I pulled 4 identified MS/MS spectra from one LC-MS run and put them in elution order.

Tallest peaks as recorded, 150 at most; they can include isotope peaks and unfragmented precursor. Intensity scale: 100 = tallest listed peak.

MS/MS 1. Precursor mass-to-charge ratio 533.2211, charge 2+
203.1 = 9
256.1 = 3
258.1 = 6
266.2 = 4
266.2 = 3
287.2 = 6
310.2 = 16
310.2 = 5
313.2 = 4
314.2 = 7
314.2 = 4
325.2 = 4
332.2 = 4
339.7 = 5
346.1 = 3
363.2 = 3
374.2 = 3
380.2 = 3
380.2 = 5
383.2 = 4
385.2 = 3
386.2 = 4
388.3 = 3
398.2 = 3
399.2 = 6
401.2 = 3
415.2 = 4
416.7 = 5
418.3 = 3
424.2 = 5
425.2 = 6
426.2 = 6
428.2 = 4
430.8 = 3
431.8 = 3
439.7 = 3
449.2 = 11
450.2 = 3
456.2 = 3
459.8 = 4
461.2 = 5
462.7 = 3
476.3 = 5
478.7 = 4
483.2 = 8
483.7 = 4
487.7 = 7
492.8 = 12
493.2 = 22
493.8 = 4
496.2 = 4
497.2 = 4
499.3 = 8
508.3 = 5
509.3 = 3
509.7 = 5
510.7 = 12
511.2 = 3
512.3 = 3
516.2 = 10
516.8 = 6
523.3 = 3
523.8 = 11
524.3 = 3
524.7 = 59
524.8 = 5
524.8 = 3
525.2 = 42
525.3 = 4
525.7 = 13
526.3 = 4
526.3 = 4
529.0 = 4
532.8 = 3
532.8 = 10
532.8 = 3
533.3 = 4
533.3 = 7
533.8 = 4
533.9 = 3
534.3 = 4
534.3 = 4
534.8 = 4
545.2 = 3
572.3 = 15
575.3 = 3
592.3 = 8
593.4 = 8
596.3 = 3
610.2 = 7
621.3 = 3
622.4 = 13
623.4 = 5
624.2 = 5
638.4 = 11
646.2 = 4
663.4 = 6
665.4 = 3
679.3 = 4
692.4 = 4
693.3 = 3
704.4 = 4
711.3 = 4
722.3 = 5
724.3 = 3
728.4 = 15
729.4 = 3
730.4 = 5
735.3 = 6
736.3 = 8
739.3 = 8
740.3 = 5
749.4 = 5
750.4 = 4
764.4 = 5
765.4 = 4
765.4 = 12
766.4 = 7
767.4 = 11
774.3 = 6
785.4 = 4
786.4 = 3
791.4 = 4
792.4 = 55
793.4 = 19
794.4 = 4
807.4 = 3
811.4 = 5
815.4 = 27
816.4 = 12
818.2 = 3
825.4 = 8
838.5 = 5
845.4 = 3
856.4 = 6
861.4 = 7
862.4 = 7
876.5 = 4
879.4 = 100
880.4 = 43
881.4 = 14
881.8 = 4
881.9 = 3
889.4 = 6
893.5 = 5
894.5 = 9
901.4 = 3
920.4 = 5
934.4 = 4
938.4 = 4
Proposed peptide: WSGYM[+15.9949]DYK (0.99)
PTMs: oxidation on M5 | Calculated monoisotopic mass: 1064.4273 Da | Precursor error: +0.3 ppm | Order not shown by the fragments: Y7-K8
Peak annotations:
256.1,b2-H2O
310.2,y2
313.2,b3-H2O
425.2,y3
572.3,y4
735.3,y5
792.4,y6
793.4,y6 13C
879.4,y7
880.4,y7 13C

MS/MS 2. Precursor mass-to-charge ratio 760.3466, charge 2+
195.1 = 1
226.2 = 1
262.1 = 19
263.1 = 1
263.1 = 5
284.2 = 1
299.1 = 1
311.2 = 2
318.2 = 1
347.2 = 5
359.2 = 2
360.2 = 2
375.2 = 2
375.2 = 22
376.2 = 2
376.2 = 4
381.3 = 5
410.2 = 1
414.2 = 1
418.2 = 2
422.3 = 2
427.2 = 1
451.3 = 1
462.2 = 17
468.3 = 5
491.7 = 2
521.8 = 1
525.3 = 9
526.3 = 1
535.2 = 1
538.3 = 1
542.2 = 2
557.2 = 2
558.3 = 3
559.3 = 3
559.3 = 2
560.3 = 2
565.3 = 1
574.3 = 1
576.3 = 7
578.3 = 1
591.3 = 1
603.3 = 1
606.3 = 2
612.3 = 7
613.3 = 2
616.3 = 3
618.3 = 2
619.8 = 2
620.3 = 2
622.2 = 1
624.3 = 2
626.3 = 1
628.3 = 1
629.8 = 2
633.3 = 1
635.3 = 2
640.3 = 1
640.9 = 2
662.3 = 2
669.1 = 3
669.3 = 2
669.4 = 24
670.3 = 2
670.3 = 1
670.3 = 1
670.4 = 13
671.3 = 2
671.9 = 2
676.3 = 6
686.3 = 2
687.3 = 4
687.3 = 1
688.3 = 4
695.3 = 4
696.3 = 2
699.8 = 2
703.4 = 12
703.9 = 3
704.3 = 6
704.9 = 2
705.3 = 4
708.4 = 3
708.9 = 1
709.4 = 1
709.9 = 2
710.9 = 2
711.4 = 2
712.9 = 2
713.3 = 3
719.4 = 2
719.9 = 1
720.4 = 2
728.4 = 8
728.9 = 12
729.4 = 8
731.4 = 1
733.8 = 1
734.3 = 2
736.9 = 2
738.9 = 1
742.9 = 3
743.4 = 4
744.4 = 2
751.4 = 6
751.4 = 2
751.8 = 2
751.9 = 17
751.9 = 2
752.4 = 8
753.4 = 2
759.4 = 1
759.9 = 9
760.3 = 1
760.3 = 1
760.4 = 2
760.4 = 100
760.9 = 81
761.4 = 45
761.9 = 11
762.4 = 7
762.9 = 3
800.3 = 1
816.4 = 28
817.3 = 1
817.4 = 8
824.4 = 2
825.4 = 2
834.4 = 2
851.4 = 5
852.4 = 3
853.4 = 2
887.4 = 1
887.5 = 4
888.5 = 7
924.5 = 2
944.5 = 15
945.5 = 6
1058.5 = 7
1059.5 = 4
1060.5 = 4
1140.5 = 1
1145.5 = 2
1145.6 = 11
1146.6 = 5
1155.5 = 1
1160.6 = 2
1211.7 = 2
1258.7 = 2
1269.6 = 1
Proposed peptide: NM[+15.9949]ISNGAFGSGSFSK (0.99)
PTMs: oxidation on M2 | Calculated monoisotopic mass: 1518.6773 Da | Precursor error: +0.9 ppm | Order not shown by the fragments: F13-K15
Peak annotations:
262.1,b2
347.2,a3
375.2,b3
376.2,b3 13C
381.3,y3
451.3,y4-NH3
462.2,b4
468.3,y4
525.3,y5
526.3,y5 13C
558.3,b5-H2O
576.3,b5
612.3,y6
613.3,y6 13C
616.3,b6-NH3
633.3,b6
669.4,y7
670.3,y7 13C
676.3,a7
686.3,b7-H2O
687.3,b7-NH3
703.4,y14++
751.4,p-H2O++
816.4,y8
817.3,y8 13C
834.4,b8-NH3
851.4,b8
852.4,b8 13C
887.5,y9
944.5,y10
945.5,y10 13C
1058.5,y11
1059.5,y11 13C
1145.6,y12
1146.6,y12 13C
1258.7,y13
1269.6,b13-NH3

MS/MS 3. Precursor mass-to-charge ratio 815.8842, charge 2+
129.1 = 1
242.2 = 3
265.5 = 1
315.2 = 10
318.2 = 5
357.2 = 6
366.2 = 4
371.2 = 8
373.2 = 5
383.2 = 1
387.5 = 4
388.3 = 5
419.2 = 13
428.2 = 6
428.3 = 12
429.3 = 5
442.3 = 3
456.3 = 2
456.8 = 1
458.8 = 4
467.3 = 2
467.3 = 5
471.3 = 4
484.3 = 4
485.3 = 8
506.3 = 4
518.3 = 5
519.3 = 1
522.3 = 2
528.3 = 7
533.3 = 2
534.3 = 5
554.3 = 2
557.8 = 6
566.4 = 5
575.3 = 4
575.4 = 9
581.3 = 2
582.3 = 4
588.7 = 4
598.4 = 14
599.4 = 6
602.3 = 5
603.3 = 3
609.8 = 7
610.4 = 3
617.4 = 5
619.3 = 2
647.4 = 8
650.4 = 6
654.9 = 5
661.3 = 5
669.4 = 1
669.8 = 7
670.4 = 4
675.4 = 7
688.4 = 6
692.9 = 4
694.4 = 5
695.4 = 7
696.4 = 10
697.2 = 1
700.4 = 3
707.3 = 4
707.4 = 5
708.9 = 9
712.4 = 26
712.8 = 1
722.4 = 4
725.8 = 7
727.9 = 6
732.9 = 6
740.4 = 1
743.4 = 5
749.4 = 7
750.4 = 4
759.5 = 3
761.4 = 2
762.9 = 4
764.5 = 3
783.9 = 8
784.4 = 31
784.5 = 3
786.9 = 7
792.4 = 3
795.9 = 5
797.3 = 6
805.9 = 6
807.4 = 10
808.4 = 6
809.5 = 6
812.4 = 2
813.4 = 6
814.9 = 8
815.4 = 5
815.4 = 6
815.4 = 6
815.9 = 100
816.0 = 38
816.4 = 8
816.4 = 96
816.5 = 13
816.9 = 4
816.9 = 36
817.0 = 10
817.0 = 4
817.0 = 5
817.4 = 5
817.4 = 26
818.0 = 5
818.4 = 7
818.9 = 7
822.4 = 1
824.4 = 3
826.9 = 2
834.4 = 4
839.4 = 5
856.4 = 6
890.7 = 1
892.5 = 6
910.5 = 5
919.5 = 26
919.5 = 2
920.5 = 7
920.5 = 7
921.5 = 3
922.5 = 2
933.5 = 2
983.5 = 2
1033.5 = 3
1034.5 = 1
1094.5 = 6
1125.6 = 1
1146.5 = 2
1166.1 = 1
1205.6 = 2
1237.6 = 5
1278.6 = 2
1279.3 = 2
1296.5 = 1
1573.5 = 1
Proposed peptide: NEALGLNPPHGLDM[+15.9949]H (0.99)
PTMs: oxidation on M14 | Calculated monoisotopic mass: 1629.7569 Da | Precursor error: -1.9 ppm | Order not shown by the fragments: N1-A3, P9-H10, G11-H15
Peak annotations:
315.2,b3
428.3,b4
467.3,b5-H2O
485.3,b5
522.3,b10++
581.3,b6-NH3
598.4,b6
599.4,b6 13C
602.3,y11++
695.4,b7-NH3
712.4,b7
792.4,b8-NH3
822.4,y7
919.5,y8
1033.5,y9
1034.5,y9 13C
1146.5,y10

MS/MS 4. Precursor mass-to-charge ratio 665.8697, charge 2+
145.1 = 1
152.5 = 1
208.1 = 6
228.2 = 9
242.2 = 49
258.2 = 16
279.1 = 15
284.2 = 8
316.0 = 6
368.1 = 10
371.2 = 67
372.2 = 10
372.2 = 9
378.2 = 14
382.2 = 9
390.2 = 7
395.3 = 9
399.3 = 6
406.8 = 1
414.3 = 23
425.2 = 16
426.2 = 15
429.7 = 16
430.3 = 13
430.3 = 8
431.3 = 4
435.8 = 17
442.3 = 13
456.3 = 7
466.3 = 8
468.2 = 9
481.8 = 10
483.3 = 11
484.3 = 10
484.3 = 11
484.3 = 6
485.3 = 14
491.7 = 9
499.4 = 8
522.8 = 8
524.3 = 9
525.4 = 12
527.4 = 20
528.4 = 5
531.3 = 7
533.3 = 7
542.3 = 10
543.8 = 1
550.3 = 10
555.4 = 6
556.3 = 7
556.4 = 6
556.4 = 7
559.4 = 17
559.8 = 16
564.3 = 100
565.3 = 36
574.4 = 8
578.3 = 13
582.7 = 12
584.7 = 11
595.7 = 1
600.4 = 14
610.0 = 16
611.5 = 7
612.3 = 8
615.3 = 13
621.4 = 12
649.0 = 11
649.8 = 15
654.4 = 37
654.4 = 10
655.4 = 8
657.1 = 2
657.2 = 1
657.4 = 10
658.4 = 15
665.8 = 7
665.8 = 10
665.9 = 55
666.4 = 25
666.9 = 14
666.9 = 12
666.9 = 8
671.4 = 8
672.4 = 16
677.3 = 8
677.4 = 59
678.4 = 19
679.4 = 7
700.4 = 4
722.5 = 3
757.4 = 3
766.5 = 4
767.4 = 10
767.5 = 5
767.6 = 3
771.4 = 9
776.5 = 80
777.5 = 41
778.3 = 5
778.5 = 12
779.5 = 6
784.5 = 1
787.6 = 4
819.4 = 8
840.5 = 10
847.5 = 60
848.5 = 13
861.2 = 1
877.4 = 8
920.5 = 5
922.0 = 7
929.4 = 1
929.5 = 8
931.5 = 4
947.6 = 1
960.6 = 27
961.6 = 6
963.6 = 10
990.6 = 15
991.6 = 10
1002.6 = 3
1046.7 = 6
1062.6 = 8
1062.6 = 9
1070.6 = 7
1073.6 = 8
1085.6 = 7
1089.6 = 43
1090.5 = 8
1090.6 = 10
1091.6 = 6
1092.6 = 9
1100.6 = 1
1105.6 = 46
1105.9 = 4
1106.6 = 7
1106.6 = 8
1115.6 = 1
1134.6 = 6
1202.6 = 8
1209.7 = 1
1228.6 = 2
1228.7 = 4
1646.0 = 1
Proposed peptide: LQELAVIPEYR (0.99)
PTMs: none | Calculated monoisotopic mass: 1329.7293 Da | Precursor error: -3.3 ppm | Order not shown by the fragments: L1-Q2, P8-R11
Peak annotations:
242.2,b2
371.2,b3
372.2,b3 13C
456.3,a4
466.3,b4-H2O
484.3,b4
527.4,a5
555.4,b5
564.3,y4
565.3,y4 13C
654.4,b6
677.4,y5
678.4,y5 13C
767.4,b7
776.5,y6
777.5,y6 13C
847.5,y7
848.5,y7 13C
960.6,y8
961.6,y8 13C
1089.6,y9
1090.5,y9 13C

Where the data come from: Material from Saccharomyces cerevisiae was analysed. Sample details: strain: BY4741; material: isolated vacuoles; genotype: wild type; time: stationary phase. Enzymatic digestion was performed using trypsin. MS2 resolution: low (0.5 m/z tolerance).